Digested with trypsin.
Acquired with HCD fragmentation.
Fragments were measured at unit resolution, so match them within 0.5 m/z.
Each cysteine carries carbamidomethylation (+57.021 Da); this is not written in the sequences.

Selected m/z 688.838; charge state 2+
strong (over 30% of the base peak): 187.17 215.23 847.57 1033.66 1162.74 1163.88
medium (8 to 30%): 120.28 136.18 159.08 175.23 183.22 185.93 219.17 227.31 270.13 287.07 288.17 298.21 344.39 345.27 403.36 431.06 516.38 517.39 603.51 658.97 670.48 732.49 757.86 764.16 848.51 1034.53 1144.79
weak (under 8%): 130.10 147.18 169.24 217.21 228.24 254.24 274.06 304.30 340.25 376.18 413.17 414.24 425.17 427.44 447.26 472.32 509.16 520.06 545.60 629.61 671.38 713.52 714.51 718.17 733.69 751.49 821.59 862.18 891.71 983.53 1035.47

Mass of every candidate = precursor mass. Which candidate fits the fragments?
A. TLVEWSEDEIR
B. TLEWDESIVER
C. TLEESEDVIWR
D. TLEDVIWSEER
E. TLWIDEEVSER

B
The counts of b and y ions that match are 5 for A, 12 for B, 6 for C, 9 for D and 5 for E.

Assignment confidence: 99%
Ions assigned:
175.23	y1
187.17	a2
215.23	b2
304.30	y2
344.39	b3
403.36	y3
516.38	y4
603.51	y5
714.51	y6-H2O
732.49	y6
733.69	y6 M+1
847.57	y7
848.51	y7 M+1
1033.66	y8
1034.53	y8 M+1
1162.74	y9
1163.88	y9 M+1